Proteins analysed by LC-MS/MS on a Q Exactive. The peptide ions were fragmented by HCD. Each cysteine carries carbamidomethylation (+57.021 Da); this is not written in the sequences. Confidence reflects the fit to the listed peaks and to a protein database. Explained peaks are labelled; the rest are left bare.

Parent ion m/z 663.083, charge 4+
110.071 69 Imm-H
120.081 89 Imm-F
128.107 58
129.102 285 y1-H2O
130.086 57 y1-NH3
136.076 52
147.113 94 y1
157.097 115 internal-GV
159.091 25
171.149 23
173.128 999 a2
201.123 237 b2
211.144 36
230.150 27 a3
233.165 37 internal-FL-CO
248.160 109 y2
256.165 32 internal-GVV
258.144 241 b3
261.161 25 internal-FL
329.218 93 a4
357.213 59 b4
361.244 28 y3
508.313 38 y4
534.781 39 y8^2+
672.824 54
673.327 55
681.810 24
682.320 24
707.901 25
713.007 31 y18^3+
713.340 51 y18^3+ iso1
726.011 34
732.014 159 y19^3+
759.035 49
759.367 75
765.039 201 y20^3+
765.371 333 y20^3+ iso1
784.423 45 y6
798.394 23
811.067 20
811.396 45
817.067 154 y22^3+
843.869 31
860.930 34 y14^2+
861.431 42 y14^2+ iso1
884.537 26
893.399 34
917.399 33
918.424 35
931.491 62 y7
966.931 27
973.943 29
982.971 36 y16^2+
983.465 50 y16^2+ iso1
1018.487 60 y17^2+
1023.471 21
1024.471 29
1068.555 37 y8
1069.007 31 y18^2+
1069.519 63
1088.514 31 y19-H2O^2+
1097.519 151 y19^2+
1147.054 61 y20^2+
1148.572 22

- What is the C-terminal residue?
  K (lysine).

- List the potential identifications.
  SIGVVGTAEDNRSHSAHFFEFLTK [99%]

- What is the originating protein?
  D-dopachrome decarboxylase (DDT, P30046), residues 64 to 87; it is shared, with other genes numbering 1.

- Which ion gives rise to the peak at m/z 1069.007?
  The peak at m/z 1069.007 belongs to y18^2+, i.e. the last 18 residues (TAEDNRSHSAHFFEFLTK), charge 2+.

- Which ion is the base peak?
  m/z 173.128 is labelled a2, which refers to the first 2 residues (SI), charge 1+, minus CO.

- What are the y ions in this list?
  y1, y2, y3, y4, y6, y7, y8, y14, y16, y17, y18, y19, y20 and y22.